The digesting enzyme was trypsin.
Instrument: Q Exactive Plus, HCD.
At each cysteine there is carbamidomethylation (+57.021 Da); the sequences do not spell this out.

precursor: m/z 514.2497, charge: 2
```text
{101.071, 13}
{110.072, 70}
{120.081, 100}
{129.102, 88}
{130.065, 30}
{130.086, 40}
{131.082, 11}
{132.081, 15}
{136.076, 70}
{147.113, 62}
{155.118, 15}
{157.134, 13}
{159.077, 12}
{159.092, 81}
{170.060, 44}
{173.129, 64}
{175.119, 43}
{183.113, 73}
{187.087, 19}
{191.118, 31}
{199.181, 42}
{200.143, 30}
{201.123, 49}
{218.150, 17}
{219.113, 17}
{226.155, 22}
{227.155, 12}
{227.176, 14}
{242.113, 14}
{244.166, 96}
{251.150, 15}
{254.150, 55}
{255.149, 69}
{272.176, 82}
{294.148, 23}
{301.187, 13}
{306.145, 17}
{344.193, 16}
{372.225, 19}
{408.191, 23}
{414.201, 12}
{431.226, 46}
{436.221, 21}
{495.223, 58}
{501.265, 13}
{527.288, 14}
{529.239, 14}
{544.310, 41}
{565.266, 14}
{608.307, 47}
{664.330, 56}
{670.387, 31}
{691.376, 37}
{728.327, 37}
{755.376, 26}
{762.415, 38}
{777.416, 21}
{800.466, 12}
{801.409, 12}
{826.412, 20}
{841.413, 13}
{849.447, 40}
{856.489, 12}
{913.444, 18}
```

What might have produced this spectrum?
  WLYEAM[Oxidation]AK [very high]

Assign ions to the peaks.
147.113 -> y1, 218.150 -> y2, 436.221 -> y4, 565.266 -> y5, 728.327 -> y6, 841.413 -> y7, 129.102 -> y1-H2O, 130.086 -> y1-NH3, 201.123 -> y2-NH3, 301.187 -> y3-CH4SO, 372.225 -> y4-CH4SO, 501.265 -> y5-CH4SO, 664.330 -> y6-CH4SO, 777.416 -> y7-CH4SO, 272.176 -> a2, 136.076 -> Imm-Y, 159.092 -> Imm-W
Another precursor seems to contribute: LSAFLSNM[Oxidation]K, 2+, precursor 513.77. Ions: 294.148 -> y2, 408.191 -> y3, 495.223 -> y4, 608.307 -> y5, 755.376 -> y6, 826.412 -> y7, 913.444 -> y8